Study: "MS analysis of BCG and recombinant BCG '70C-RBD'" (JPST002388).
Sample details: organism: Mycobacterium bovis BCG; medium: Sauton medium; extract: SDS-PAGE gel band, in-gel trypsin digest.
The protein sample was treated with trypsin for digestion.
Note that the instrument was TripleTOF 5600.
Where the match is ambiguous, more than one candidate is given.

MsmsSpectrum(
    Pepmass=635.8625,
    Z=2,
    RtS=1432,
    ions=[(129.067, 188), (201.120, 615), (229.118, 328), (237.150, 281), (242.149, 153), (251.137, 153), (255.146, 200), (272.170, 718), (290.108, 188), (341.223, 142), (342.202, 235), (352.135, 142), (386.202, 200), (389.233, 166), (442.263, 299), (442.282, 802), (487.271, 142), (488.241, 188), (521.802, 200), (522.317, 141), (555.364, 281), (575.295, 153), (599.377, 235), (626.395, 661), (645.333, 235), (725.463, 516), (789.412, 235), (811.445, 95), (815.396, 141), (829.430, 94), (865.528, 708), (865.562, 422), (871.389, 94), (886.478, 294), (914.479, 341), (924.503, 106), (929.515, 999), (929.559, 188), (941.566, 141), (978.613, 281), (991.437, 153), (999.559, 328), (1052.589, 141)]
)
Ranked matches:
- DIIGM[+15.9949]VALGLPR | high
Modified residues: oxidation on M5; Chemical formula: C56H99N15O16S; Intensity explained: 64%; Bond coverage: 8 of 11; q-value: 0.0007
Ions assigned:
m/z 272.170: y_2
m/z 442.282: y_4
m/z 555.364: y_5
m/z 626.395: y_6
m/z 725.463: y_7
m/z 929.515: y_9
m/z 521.802: y_10++
m/z 229.118: b_2
m/z 342.202: b_3
m/z 645.333: b_6
m/z 829.430: b_8
m/z 886.478: b_9
m/z 999.559: b_10
m/z 255.146: y_2-NH3
m/z 865.528: y_9-CH4SO
m/z 978.613: y_10-CH4SO
m/z 811.445: b_8-H2O
m/z 201.120: a_2
m/z 242.149: int. ALG
m/z 341.223: int. VALG